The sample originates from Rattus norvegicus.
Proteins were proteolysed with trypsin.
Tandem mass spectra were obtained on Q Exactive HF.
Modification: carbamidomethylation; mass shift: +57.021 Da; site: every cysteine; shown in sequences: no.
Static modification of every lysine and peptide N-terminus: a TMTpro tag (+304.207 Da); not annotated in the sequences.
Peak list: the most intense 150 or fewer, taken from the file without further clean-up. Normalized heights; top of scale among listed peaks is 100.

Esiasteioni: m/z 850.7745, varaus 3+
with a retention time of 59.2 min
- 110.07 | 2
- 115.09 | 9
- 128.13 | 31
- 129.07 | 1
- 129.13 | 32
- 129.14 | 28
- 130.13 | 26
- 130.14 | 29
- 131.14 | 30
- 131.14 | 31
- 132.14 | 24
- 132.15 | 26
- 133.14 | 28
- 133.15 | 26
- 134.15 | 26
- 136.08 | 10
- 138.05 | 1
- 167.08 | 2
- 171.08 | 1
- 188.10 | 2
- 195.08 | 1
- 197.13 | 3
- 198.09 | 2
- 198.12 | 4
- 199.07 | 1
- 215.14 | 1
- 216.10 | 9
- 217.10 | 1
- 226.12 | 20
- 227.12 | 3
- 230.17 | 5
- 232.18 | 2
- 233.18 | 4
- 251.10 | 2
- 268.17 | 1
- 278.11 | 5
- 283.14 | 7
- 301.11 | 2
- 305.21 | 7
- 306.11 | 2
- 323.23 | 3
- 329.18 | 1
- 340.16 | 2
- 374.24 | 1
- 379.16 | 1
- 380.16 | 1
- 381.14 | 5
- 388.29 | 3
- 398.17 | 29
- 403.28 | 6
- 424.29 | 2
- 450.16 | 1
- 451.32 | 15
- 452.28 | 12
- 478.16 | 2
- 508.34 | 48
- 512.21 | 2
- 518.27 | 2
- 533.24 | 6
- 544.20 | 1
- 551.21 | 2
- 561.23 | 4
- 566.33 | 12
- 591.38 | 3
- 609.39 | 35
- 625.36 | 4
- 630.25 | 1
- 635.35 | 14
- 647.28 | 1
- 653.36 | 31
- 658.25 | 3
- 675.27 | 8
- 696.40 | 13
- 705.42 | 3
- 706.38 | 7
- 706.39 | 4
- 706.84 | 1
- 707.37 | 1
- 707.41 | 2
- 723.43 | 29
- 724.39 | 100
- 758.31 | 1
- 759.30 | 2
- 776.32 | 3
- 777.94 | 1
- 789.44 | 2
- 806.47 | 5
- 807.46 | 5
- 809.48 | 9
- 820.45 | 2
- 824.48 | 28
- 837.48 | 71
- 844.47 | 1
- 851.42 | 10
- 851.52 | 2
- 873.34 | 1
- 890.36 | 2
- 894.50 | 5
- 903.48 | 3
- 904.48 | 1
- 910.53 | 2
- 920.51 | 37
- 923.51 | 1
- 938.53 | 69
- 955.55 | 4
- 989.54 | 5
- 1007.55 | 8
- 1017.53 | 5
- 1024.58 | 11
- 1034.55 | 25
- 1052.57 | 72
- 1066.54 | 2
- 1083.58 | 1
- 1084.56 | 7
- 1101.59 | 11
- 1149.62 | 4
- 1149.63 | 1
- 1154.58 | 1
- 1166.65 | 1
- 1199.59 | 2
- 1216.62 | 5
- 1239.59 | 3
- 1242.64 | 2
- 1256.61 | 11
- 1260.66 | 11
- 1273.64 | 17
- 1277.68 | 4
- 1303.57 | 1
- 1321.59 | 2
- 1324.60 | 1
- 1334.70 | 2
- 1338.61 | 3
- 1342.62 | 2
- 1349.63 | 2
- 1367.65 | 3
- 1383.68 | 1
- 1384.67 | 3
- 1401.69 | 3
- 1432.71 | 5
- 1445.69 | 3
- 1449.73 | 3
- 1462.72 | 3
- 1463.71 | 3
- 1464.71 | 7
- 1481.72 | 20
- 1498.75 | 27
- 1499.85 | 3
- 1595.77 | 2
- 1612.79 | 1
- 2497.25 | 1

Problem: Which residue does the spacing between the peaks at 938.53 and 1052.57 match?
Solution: Observed 114.04, residue mass 114.04, matched to asparagine (N).

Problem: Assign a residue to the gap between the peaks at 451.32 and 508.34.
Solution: The gap is 57.02, which matches glycine (G), residue mass 57.02.

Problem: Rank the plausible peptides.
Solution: FNSAITNPQGDYNTNTGK
Est. probability: 95%
Not ruled out: -

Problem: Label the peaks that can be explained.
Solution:
- 128.13: tag reporter
- 129.13: tag reporter
- 129.14: tag reporter
- 130.13: tag reporter
- 130.14: tag reporter
- 131.14: tag reporter
- 131.14: tag reporter
- 132.14: tag reporter
- 132.15: tag reporter
- 133.14: tag reporter
- 133.15: tag reporter
- 134.15: tag reporter
- 136.08: Y immonium
- 188.10: internal TN-CO
- 197.13: internal IT-H2O
- 198.09: internal TN-H2O
- 198.12: internal PQ-CO
- 215.14: internal IT
- 216.10: internal TN
- 217.10: internal TN 13C
- 226.12: internal PQ
- 227.12: internal PQ 13C
- 278.11: internal YN
- 283.14: internal PQG
- 301.11: internal QGD
- 305.21: cleaved tag
- 340.16: internal NPQ
- 379.16: internal YNT
- 398.17: internal PQGD
- 424.29: a(1)+
- 450.16: internal GDYN
- 451.32: y(1)+
- 452.28: b(1)+
- 508.34: y(2)+
- 561.23: internal PQGDY
- 566.33: b(2)+
- 591.38: y(3)-H2O+
- 609.39: y(3)+
- 625.36: a(3)+
- 635.35: b(3)-H2O+
- 653.36: b(3)+
- 675.27: internal PQGDYN
- 696.40: a(4)+
- 705.42: y(4)-H2O+
- 706.38: b(4)-H2O+
- 707.37: b(4)-NH3+
- 723.43: y(4)+
- 724.39: b(4)+
- 806.47: y(5)-H2O+
- 807.46: y(5)-NH3+
- 809.48: a(5)+
- 820.45: b(5)-NH3+
- 824.48: y(5)+
- 837.48: b(5)+
- 910.53: a(6)+
- 920.51: b(6)-H2O+
- 938.53: b(6)+
- 1024.58: a(7)+
- 1034.55: b(7)-H2O+
- 1052.57: b(7)+
- 1083.58: y(7)-H2O+
- 1084.56: y(7)-NH3+
- 1101.59: y(7)+
- 1149.62: b(8)+
- 1199.59: y(8)-NH3+
- 1216.62: y(8)+
- 1256.61: y(9)-NH3+
- 1260.66: b(9)-NH3+
- 1273.64: y(9)+
- 1277.68: b(9)+
- 1334.70: b(10)+
- 1383.68: y(10)-H2O+
- 1384.67: y(10)-NH3+
- 1401.69: y(10)+
- 1432.71: b(11)-NH3+
- 1449.73: b(11)+
- 1481.72: y(11)-NH3+
- 1498.75: y(11)+
- 1595.77: b(12)-NH3+
- 1612.79: b(12)+

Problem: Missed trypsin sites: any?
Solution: None present.

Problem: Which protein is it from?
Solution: Complement C1q subcomponent subunit C (C1qc, P31722), residues 140 to 157.